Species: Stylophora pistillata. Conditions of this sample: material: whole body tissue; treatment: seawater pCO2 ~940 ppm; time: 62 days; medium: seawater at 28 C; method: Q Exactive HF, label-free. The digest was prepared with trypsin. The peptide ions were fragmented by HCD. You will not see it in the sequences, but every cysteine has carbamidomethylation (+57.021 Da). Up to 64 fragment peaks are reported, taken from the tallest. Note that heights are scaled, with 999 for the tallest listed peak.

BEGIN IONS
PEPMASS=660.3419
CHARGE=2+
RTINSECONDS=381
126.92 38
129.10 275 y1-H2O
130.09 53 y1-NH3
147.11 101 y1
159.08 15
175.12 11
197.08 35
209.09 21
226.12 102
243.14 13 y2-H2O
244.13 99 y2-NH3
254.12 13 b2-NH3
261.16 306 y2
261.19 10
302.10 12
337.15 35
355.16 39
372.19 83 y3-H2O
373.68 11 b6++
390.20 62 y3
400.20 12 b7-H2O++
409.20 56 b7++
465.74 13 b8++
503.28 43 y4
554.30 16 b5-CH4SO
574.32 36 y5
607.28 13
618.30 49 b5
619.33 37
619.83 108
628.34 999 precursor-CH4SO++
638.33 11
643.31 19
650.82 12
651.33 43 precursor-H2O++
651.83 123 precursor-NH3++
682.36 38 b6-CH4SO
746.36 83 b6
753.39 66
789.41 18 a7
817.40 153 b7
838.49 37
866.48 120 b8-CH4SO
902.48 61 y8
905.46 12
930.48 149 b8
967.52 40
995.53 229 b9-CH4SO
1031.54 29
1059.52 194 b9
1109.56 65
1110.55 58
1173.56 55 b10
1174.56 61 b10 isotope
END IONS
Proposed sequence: NRM[Oxidation]TVQALENK
Conf.: 99%
Mods: oxidation on M3; Elemental formula: C53H94N18O19S; Calculated mass: 1318.6663 Da; Cleavages seen: 7 of 10; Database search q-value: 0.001; Protein match: Myosin-10 (Myh10, A0A2B4SU04); Protein positions: 1867-1877; Taxon: Stylophora pistillata; Order not shown by the fragments: N1-M3, T4-V5